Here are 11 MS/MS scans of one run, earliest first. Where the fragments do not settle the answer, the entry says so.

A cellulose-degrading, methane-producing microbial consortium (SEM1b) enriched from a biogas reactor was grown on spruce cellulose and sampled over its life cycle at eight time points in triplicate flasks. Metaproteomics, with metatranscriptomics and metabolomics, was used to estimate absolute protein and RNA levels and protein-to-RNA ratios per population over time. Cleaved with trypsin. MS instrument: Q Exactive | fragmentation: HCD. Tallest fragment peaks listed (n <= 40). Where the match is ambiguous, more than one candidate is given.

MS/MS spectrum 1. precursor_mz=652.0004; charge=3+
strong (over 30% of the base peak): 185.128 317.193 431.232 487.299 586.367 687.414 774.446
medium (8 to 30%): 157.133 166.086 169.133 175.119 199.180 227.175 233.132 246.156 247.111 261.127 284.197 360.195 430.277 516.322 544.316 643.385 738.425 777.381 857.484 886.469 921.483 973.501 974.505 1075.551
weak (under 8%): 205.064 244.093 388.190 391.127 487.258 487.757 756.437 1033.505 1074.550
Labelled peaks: 175.119 -> y1 +R | 246.156 -> y2 +A | 317.193 -> y3 +A | 430.277 -> y4 +I | 487.299 -> y5 +G | 586.367 -> y6 +V | 687.414 -> y7 +T | 774.446 -> y8 +S | 185.128 -> b2 +AL | 284.197 -> b3 +V | 431.232 -> b4 +M(+15.99) | 544.316 -> b5 +I | 643.385 -> b6 +V | 886.469 -> b9 +GEG | 756.437 -> y8-H2O | 157.133 -> a2 | 516.322 -> a5 | 233.132 -> internal M(+15.99)I-CO | 244.093 -> internal GEG | 247.111 -> internal VM(+15.99) | 261.127 -> internal M(+15.99)I | 360.195 -> internal LVM(+15.99)
First choice: ALVM(+15.99)IVGEGMM(+31.99)STVGIAAR
Match probability: 65%
Next best: ALVM(+15.99)IVGEGM(+31.99)MSTVGIAAR, 25%

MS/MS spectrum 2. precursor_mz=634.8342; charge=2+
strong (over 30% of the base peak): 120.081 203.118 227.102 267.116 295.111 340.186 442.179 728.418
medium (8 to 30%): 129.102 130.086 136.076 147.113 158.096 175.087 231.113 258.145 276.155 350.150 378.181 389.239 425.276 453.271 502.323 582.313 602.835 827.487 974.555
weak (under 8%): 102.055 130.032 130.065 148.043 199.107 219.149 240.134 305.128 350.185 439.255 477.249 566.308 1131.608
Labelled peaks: none
First choice: no peptide assigned

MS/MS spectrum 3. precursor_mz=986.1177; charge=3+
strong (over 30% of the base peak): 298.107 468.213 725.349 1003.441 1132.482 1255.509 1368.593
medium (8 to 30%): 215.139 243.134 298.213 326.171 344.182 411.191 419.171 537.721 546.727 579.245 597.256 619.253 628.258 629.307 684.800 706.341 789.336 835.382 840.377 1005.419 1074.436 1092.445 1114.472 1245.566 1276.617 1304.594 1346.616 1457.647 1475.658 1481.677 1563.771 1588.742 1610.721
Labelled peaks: 298.107 -> y2 +C(+47.98)K | 411.191 -> y3 +I | 468.213 -> y4 +G | 597.256 -> y5 +E | 725.349 -> y6 +K | 840.377 -> y7 +D | 1003.441 -> y8 +Y | 1132.482 -> y9 +E | 1245.566 -> y10 +I | 1346.616 -> y11 +T | 1475.658 -> y12 +E | 1588.742 -> y13 +L | 419.171 -> b3 +M(+15.99)RD | 629.307 -> b5 +PL | 789.336 -> b6 +C(+57.02) | 1005.419 -> b8 +SE | 1092.445 -> b9 +S | 546.727 -> b9++ | 1255.509 -> b10 +Y | 628.258 -> b10++ | 1368.593 -> b11 +L | 684.800 -> b11++ | 1481.677 -> b12 +L | 1610.721 -> b13 +E | 579.245 -> y5-H2O | 1114.472 -> y9-H2O | 1457.647 -> y12-H2O | 1074.436 -> b9-H2O | 537.721 -> b9-H2O++ | 619.253 -> b10-H2O++ | 1304.594 -> b11-CH4SO | 215.139 -> internal TI | 243.134 -> internal LE | 326.171 -> internal DPL | 344.182 -> internal LET
First choice: M(+15.99)RDPLC(+57.02)SESYLLETIEYDKEGIC(+47.98)K
Match probability: 90%
Next best: none
Monoisotopic mass: 2955.3188 Da
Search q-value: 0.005
Residues the ladder does not order: M1-D3, P4-L5, S7-E8, C23-K24

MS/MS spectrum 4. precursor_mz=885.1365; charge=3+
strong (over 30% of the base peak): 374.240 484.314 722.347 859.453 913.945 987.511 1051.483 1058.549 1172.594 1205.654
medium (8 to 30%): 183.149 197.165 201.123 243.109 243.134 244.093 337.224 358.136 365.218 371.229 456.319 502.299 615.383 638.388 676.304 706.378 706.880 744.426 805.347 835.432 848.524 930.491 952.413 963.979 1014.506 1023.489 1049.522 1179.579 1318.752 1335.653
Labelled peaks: 374.240 -> y3 +NIK | 502.299 -> y4 +Q | 615.383 -> y5 +L | 744.426 -> y6 +E | 859.453 -> y7 +D | 930.491 -> y8 +A | 987.511 -> y9 +G | 1058.549 -> y10 +A | 1172.594 -> y11 +N | 1335.653 -> y12 +Y | 371.229 -> b3 +KLE | 484.314 -> b4 +L | 638.388 -> b6 +PG | 848.524 -> b8 +PI | 1205.654 -> b11 +NQN(+0.98) | 456.319 -> a4 | 243.109 -> internal NQ | 243.134 -> internal LE | 244.093 -> internal QN(+0.98) | 358.136 -> internal NQN(+0.98) | 365.218 -> internal LPGP
First choice: KLELPGPINQN(+0.98)LYNAGADELQNIK
Match probability: 45%
Next best: KLELPGPINQ(+0.98)NLYNAGADELQNIK, 40%; KLELPGPIN(+0.98)QNLYNAGADELQNIK, 15%

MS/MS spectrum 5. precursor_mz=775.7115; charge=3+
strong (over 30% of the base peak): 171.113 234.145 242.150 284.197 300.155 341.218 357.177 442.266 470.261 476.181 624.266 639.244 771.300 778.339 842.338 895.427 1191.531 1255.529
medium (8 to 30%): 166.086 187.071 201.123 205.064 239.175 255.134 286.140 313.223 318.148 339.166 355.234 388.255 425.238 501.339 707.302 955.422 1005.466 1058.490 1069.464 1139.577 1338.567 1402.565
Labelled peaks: 234.145 -> y2 +SK | 771.300 -> y6 | 842.338 -> y7 +A | 955.422 -> y8 +L | 1069.464 -> y9 +N | 1255.529 -> y11 +GE | 1402.565 -> y12 +M(+15.99) | 187.071 -> b2 +AD | 300.155 -> b3 +I | 357.177 -> b4 +G | 470.261 -> b5 +L | 1338.567 -> y12-CH4SO | 339.166 -> b4-H2O | 442.266 -> a5 | 171.113 -> internal IG | 205.064 -> internal M(+15.99)G | 242.150 -> internal GLA | 284.197 -> internal IGL | 286.140 -> internal DIG | 318.148 -> internal AVM(+15.99) | 341.218 -> internal GLIG | 355.234 -> internal IGLA
First choice: ADIGLIGLAVM(+15.99)GENLAMNM(+31.99)ESK
Match probability: 55%
Next best: ADIGLIGLAVM(+15.99)GENLAM(+31.99)NMESK, 30%

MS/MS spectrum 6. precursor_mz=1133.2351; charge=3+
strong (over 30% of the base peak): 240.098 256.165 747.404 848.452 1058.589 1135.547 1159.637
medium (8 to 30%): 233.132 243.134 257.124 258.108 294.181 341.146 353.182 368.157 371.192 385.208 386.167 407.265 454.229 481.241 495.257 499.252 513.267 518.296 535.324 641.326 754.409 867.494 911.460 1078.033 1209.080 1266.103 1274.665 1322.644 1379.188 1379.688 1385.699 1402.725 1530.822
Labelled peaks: 294.181 -> y2 +FK | 407.265 -> y3 +L | 535.324 -> y4 +Q | 747.404 -> y6 +PD | 848.452 -> y7 +T | 1058.589 -> y9 +PI | 1159.637 -> y10 +T | 1274.665 -> y11 +D | 1402.725 -> y12 +Q | 1530.822 -> y13 +K | 1078.033 -> y19++ | 1135.547 -> y20++ +N(+0.98) | 1209.080 -> y21++ +F | 1266.103 -> y22++ +N | 1322.644 -> y23++ +L | 1379.188 -> y24++ +L | 256.165 -> b3 +AAI | 385.208 -> b4 +E | 513.267 -> b5 +Q | 641.326 -> b6 +Q | 754.409 -> b7 +L | 867.494 -> b8 +L | 518.296 -> y4-NH3 | 1385.699 -> y12-NH3 | 495.257 -> b5-H2O | 240.098 -> internal EQ-H2O | 243.134 -> internal IE | 257.124 -> internal QQ | 258.108 -> internal EQ | 341.146 -> internal PDQ | 353.182 -> internal IEQ-H2O | 368.157 -> internal EQQ-H2O | 371.192 -> internal IEQ | 386.167 -> internal EQQ | 454.229 -> internal PDQL | 499.252 -> internal IEQQ | 1379.688 -> y24++ isotope
First choice: AAIEQQLLNFN(+0.98)GSYSTEKQDTPITPDQLFK
Match probability: 98%
Next best: none
Monoisotopic mass: 3396.6725 Da
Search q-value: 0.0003
Residues the ladder does not order: A1-I3, G12-E17, P22-I23, P25-D26, F29-K30

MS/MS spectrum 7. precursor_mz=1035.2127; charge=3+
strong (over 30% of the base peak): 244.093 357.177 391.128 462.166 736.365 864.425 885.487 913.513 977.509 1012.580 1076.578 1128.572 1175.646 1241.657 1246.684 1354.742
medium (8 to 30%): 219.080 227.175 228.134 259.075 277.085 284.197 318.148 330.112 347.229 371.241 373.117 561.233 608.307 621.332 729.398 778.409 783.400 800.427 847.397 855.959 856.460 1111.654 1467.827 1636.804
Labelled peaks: 347.229 -> y3 +TVK | 608.307 -> y5 +NM(+15.99) | 736.365 -> y6 +Q | 864.425 -> y7 +Q | 977.509 -> y8 +L | 1076.578 -> y9 +V | 1175.646 -> y10 +V | 1246.684 -> y11 +A | 800.427 -> y7-CH4SO | 847.397 -> y7-NH3 | 913.513 -> y8-CH4SO | 1012.580 -> y9-CH4SO | 1111.654 -> y10-CH4SO | 228.134 -> internal AGV | 244.093 -> internal GAD | 357.177 -> internal GADL
First choice: VRGVQMAGVGADLIIN(+0.98)EMAVVLQQNM(+15.99)TVK selected as M+2
Match probability: 70%
Next best: VRGVQ(+0.98)MAGVGADLIINEMAVVLQQNM(+15.99)TVK selected as M+2, 10%; VRGVQMAGVGADLIINEMAVVLQQNM(+15.99)TVK selected as M+3, 5%

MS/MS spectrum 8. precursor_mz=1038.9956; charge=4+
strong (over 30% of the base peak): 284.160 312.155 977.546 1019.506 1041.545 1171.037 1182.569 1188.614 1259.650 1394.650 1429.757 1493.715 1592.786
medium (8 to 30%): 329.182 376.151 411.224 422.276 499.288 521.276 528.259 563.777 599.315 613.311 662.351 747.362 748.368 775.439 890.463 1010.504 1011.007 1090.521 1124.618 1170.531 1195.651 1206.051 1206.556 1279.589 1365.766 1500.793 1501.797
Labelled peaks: 422.276 -> y3 +KFK | 1041.545 -> y8 | 521.276 -> y8++ | 1188.614 -> y9 +F | 1259.650 -> y10 +A | 1429.757 -> y12 +GI | 1500.793 -> y13 +A | 1010.504 -> y19++ | 1090.521 -> y20++ +C(+57.02) | 1170.531 -> y21++ +C(+57.02) | 1206.051 -> y22++ +A | 1279.589 -> y23++ +F | 499.288 -> b4 | 662.351 -> b5 +Y | 775.439 -> b6 +L | 890.463 -> b7 +D | 1019.506 -> b8 +E | 1182.569 -> b9 +Y | 1394.650 -> b11 +PD | 1493.715 -> b12 +V | 747.362 -> b12++ | 1592.786 -> b13 +V | 977.546 -> y8-CH4SO | 1124.618 -> y9-CH4SO | 1195.651 -> y10-CH4SO | 1365.766 -> y12-CH4SO | 312.155 -> internal PDV | 376.151 -> internal YPD | 411.224 -> internal PDVV | 748.368 -> internal PFLM(+15.99)DK | 1011.007 -> y19++ isotope | 1171.037 -> y21++ isotope | 1206.556 -> y22++ isotope | 1501.797 -> y13 isotope
First choice: KQLEYLDEYPDVVFAC(+57.02)C(+57.02)GGGSNFAGIAFPFLM(+15.99)DKFK selected as M+3
Match probability: 98%
Next best: none
Monoisotopic mass: 4148.9362 Da
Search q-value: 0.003
Residues the ladder does not order: K1-E4, P10-D11, G18-F23, G25-I26, P29-D33, K34-K36

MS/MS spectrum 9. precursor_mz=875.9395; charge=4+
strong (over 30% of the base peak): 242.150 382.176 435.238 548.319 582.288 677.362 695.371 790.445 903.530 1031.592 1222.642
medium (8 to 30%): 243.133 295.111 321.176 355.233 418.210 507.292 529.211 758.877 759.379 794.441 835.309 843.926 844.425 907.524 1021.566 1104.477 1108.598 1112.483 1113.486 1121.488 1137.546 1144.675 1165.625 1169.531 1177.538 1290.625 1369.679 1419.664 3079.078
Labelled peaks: 435.238 -> y3 +PYR | 548.319 -> y4 +L | 677.362 -> y5 +E | 790.445 -> y6 +L | 903.530 -> y7 +L | 1031.592 -> y8 +Q | 1144.675 -> y9 +L | 1177.538 -> b10 | 1290.625 -> b11 +L | 1419.664 -> b12 +E | 1121.488 -> b20++ | 418.210 -> y3-NH3 | 507.292 -> y8-H2O++ | 1112.483 -> b20-H2O++ | 242.150 -> internal LQ | 243.133 -> internal EL | 355.233 -> internal ILQ
First choice: ITKPEDSYNELESM(+15.99)VSDAESILQLLELPYR selected as M+2
Match probability: 90%
Next best: none
Monoisotopic mass: 3497.7123 Da
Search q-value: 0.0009
Residues the ladder does not order: I1-E10, S13-S20, P28-R30

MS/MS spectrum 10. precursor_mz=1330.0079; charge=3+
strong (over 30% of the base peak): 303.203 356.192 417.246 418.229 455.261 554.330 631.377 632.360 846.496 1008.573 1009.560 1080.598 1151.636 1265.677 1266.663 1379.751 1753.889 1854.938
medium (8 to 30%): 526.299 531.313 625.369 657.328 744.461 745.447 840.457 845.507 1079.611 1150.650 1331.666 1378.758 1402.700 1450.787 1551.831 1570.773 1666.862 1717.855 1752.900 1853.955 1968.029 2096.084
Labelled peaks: 1570.773 -> y12 | 1968.029 -> b18 | 632.360 -> b12-NH3++
First choice: DRLIGILN(+0.98)GIDVELYNPATDPHIYVNFTNEWEKK
Match probability: 20%
Next best: DRLIGILNGIDVELYNPATDPHIYVNFTN(+0.98)EWEKK, 10%; DRLIGILNGIDVELYNPATDPHIYVN(+0.98)FTNEWEKK, 5%; DRLIGILNGIDVELYNPATDPHIYVNFTNEWEKK selected as M+1, 5%

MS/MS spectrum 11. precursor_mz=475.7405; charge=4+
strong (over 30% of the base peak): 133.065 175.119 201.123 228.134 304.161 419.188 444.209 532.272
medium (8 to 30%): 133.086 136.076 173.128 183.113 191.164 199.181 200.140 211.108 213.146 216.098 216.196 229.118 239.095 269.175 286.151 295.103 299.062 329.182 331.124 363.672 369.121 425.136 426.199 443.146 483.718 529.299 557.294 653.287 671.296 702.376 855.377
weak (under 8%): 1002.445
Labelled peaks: 175.119 -> y1 +R | 304.161 -> y2 +E | 443.146 -> y3 +D(+23.96) | 363.672 -> y6++ +AVI | 855.377 -> y7 +E | 1002.445 -> y8 +F | 228.134 -> b2 +LN | 329.182 -> b3 +T | 444.209 -> b4 +D | 557.294 -> b5 +I | 286.151 -> y2-H2O | 425.136 -> y3-H2O | 419.188 -> y7-H2O++ | 211.108 -> b2-NH3 | 426.199 -> b4-H2O | 200.140 -> a2 | 529.299 -> a5 | 201.123 -> internal DI-CO | 216.098 -> internal NT | 229.118 -> internal DI | 331.124 -> internal NTD
First choice: LNTDIIDIFEAVIDER, carrying an aluminium ion in place of three protons (+23.958 Da) at an undetermined site
Match probability: 90%
Next best: none